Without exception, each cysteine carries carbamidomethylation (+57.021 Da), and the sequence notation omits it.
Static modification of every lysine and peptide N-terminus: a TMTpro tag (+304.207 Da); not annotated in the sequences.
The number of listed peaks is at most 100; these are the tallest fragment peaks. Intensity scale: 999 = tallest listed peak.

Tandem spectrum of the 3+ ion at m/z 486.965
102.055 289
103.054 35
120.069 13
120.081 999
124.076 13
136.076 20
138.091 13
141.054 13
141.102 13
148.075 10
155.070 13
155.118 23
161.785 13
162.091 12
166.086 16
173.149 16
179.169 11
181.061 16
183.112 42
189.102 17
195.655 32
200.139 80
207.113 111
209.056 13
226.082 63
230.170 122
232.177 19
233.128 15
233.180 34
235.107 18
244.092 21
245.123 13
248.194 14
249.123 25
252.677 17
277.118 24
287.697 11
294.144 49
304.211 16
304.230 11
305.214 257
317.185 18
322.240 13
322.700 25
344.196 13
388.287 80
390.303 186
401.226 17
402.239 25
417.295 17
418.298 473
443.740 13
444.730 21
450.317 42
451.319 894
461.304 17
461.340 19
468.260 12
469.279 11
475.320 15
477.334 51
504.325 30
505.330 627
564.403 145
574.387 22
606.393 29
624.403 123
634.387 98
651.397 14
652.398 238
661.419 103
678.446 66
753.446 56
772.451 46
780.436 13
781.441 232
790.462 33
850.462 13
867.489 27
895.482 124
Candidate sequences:
#1 ISFENLK (confidence 98%)
Modified residues: only the fixed ones
Formula: C55[13C]14H113N11[15N]4O18
Monoisotopic mass: 1457.8739 Da
Share of listed intensity explained: 80%
Cleavages seen: 6 of 6
Source protein: Cullin-5 (CUL5, Q93034)
Neutral mass: 1457.873 Da
Peak annotations:
m/z 451.319: y1
m/z 564.403: y2
m/z 678.446: y3
m/z 418.298: b1
m/z 505.330: b2
m/z 652.398: b3
m/z 781.441: b4
m/z 895.482: b5
m/z 661.419: y3-NH3
m/z 790.462: y4-NH3
m/z 634.387: b3-H2O
m/z 390.303: a1
m/z 477.334: a2
m/z 624.403: a3
m/z 753.446: a4
m/z 867.489: a5
m/z 207.113: internal SF-CO
m/z 226.082: internal EN-H2O
m/z 235.107: internal SF
m/z 244.092: internal EN
m/z 249.123: internal FE-CO
m/z 277.118: internal FE
m/z 102.055: immonium E
m/z 120.081: immonium F
m/z 305.214: intact tag

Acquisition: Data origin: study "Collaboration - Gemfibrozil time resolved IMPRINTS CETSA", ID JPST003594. The biological material was derived from Homo sapiens. Recorded for this sample: strain: PC3; fraction: 17. Proteins were cut into peptides with trypsin. Precursors were fragmented using HCD; instrument: Q Exactive.